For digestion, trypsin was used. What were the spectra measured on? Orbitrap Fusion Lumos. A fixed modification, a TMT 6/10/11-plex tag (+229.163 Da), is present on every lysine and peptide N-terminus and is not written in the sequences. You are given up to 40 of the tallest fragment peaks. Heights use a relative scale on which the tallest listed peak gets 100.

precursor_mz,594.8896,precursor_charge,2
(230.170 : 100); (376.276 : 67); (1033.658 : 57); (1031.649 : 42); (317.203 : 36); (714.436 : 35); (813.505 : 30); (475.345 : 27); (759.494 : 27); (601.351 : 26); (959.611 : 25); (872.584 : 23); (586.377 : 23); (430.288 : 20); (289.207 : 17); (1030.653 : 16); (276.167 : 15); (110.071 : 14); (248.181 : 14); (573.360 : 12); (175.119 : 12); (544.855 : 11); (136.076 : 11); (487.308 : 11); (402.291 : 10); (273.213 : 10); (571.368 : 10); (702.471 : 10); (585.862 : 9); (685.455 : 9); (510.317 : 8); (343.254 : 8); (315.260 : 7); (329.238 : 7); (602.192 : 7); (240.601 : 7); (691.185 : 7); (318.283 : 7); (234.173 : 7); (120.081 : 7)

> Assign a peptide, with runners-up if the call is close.
SIGNLVK
Posterior probability: 99%

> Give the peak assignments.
{"whole tag": 230.17, "a1": 289.21, "b1": 317.20, "y1": 376.28, "a2": 402.29, "b2": 430.29, "y2": 475.35, "b3": 487.31, "a4": 573.36, "p-NH3++": 586.38, "b4": 601.35, "y4": 702.47, "b5": 714.44, "y5": 759.49, "b6": 813.51, "y6": 872.58}

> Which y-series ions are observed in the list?
y1, y2, y4, y5 and y6.

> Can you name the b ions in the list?
b1, b2, b3, b4, b5 and b6.

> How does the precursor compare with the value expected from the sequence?
The error is +0.2 ppm, given a calculated m/z of 594.8895.

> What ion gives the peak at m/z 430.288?
At m/z 430.288 the ion is b2, which denotes the first 2 residues (SI), charge 1+.